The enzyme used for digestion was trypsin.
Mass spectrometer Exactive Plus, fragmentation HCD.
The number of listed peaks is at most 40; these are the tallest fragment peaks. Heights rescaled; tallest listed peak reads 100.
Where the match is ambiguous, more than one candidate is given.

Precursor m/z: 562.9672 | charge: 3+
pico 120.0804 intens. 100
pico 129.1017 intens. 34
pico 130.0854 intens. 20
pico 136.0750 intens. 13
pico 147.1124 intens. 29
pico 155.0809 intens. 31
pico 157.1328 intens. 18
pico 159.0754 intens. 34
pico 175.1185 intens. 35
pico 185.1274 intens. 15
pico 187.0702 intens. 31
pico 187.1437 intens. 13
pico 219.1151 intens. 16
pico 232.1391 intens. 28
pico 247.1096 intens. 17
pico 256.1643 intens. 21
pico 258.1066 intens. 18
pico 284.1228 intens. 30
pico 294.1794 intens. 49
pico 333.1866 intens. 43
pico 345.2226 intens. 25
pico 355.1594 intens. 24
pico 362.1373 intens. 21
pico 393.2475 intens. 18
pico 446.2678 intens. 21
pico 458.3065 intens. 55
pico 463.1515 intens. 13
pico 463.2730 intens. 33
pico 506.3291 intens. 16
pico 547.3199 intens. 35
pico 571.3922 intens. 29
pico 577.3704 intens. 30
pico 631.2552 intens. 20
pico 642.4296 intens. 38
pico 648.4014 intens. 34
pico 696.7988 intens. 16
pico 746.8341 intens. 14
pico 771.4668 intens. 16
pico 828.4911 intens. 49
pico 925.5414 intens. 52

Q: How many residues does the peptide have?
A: The peptide has 15 residues.

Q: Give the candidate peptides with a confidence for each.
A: M(ox)VDWTIPGEAIILGR, probability 99%

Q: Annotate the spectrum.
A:
175.1185 y1
219.1151 a2
232.1391 y2
247.1096 b2
258.1066 GEA internal
284.1228 PGE internal
345.2226 y3
355.1594 PGEA internal
362.1373 b3
458.3065 y4
463.2730 y9++
571.3922 y5
631.2552 b5-H2O
642.4296 y6
771.4668 y7
828.4911 y8
925.5414 y9

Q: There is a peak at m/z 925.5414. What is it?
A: m/z 925.5414, ion y9, the last 9 residues (PGEAIILGR), charge 1+.

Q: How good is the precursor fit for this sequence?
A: Calc. m/z 562.9676, error -0.8 ppm.

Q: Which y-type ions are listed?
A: y1, y2, y3, y4, y5, y6, y7, y8 and y9.

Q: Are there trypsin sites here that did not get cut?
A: No missed cleavages.